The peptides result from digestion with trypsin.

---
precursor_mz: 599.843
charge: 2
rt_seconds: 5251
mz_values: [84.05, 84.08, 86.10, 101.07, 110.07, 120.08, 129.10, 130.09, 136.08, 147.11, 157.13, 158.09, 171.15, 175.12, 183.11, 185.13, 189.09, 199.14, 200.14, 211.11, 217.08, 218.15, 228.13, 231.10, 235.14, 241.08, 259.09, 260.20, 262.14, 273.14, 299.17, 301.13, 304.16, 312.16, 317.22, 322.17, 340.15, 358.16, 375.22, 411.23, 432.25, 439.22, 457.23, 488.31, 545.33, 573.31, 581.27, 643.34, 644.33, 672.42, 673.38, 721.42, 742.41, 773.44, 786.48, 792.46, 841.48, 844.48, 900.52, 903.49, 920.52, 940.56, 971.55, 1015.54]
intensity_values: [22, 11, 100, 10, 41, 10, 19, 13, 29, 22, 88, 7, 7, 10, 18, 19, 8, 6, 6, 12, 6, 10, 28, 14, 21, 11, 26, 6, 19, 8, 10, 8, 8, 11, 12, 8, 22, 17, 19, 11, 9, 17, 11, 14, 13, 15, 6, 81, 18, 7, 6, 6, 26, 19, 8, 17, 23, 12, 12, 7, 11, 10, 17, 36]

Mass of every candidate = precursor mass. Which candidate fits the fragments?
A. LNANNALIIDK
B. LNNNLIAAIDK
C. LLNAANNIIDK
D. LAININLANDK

A

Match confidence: almost certain, 99%
Peak assignments: 147.11 = y1, 262.14 = y2, 375.22 = y3, 488.31 = y4, 672.42 = y6, 786.48 = y7, 900.52 = y8, 971.55 = y9, 228.13 = b2, 299.17 = b3, 129.10 = y1-H2O, 130.09 = y1-NH3, 211.11 = b2-NH3, 581.27 = b6-NH3, 920.52 = b9-NH3, 200.14 = a2, 84.08 = imm. K-NH3, 86.10 = imm. L/I